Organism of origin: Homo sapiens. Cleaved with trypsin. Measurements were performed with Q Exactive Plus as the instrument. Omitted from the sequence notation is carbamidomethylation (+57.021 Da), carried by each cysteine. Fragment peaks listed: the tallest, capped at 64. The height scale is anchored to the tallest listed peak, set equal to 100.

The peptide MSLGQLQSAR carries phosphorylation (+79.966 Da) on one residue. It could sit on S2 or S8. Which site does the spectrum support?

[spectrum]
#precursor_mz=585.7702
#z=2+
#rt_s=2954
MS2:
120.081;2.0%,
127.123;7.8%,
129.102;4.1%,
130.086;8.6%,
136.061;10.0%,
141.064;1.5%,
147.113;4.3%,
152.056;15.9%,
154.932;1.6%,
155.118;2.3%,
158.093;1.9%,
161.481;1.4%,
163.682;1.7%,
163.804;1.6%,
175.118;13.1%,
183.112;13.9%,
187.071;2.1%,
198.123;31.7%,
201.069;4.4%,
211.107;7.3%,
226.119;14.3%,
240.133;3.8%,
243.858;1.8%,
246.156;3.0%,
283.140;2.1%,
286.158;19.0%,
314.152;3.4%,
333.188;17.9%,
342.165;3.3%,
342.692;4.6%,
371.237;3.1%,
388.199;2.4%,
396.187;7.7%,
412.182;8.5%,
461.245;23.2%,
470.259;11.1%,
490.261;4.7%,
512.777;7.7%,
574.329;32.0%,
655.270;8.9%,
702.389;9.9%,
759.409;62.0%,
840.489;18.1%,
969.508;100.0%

S2 carries the modification: MS[+79.9663]LGQLQSAR. y(4) at 461.245, y(5) at 574.329 and y(7) at 759.409 will fit S2 but will not fit S8.

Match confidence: 0.99
What each peak is: {"759.409": "y(7)", "574.329": "y(5)", "461.245": "y(4)", "333.188": "y(3)", "175.118": "y(1)", "702.389": "y(6)", "342.692": "y(6)-H2O 2+", "201.069": "b(2)-H3PO4", "314.152": "b(3)-H3PO4", "246.156": "y(2)", "158.093": "y(1)-NH3"}